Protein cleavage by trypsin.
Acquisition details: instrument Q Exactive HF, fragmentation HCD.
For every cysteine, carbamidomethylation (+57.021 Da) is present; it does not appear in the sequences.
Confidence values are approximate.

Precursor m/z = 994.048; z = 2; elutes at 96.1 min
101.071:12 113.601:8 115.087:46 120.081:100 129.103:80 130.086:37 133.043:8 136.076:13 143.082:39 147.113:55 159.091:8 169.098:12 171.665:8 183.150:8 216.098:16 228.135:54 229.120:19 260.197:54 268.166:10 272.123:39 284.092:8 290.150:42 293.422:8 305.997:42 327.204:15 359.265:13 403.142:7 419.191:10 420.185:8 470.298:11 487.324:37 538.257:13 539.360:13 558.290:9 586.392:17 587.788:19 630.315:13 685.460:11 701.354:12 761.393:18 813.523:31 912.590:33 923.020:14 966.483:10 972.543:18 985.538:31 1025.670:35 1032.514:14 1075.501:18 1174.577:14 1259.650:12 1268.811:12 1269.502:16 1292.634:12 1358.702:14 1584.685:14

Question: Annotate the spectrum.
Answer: imm. Q 101.071, a1 115.087, imm. F 120.081, y1-H2O 129.103, y1-NH3 130.086, b1 143.082, y1 147.113, internal VQ 228.135, y2 260.197, b2 272.123, internal VQV 327.204, y3 359.265, b3 419.191, y4-NH3 470.298, y4 487.324, b9++ 538.257, y5 586.392, b10++ 587.788, y6 685.460, b12++ 701.354, y7 813.523, y8 912.590, y16++ 923.020, parent-NH3++ 985.538, y9 1025.670, b9 1075.501, b10 1174.577, y11 1268.811

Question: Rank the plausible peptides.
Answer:
1. [Carbamyl]-VEFNDADKLVQVVQVIK [fairly high, 90%]

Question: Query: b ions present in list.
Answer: b1, b2, b3, b9, b10 and b12.

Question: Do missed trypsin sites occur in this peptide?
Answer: The peptide has 1, after K8.